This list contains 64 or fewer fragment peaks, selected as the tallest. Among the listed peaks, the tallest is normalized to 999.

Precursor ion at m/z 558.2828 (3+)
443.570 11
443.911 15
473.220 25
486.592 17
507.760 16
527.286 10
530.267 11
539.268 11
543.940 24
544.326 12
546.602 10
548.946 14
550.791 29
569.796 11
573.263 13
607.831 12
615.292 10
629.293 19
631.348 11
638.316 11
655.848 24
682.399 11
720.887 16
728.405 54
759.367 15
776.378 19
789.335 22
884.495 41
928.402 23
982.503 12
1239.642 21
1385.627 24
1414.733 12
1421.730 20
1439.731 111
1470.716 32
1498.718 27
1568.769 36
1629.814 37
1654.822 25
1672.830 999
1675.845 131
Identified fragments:
544.326  y4
631.348  y5
728.405  y6
884.495  y7
550.791  y9 2+
573.263  b5
789.335  b7
473.220  b8 2+
629.293  b11 2+
1385.627  b12
1498.718  b13
527.286  y4-NH3
982.503  y8-NH3
1239.642  y10-NH3
655.848  y11-NH3 2+
1439.731  y12-NH3
1568.769  y13-NH3
928.402  b8-NH3
1470.716  a13
1672.830  parent
Peptide: SEEARTDRPSQQLR [99%]
PTMs: none
Precursor mass error: -1.4 ppm
Cleavages seen: 8 of 13
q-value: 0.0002
Measured neutral mass: 1671.827 Da
Specificity: one end was not made by the enzyme
Order not shown by the fragments: S1-R5, T6-D7

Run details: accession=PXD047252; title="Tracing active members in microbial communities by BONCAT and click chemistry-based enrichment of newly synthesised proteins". Species listed for the study: Saccharomyces cerevisiae and Escherichia coli str. K-12 substr. W3110. Experimental condition: extract: newly synthesised protein eluate (amino acid-blocked streptavidin beads). The protease used was trypsin. What were the spectra measured on? Bruker Daltonics timsTOF series.